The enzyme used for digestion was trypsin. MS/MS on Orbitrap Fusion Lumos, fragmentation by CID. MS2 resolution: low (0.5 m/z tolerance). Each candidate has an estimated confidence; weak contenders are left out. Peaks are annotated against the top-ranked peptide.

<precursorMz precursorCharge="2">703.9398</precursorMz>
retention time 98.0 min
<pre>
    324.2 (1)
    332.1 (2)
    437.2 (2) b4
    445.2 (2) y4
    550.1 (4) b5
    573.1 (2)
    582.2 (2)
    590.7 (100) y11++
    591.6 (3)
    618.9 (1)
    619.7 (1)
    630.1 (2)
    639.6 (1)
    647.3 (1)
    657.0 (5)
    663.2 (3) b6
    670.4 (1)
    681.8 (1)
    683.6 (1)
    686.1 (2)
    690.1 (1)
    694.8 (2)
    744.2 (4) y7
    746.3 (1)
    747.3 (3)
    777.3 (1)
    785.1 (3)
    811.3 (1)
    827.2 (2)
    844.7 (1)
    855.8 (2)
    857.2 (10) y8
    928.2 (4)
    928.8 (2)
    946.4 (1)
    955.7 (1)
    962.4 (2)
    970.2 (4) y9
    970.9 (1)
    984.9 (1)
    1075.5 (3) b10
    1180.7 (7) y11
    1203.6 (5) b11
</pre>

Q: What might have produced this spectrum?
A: LIPLIINNALQGK
Posterior probability: 0.99

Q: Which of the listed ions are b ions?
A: b4, b5, b6, b10 and b11.

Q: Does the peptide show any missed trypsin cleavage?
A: None.

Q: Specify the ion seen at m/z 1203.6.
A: The ion b11 gives the peak at m/z 1203.6; it corresponds to the first 11 residues (LIPLIINNALQ), charge 1+.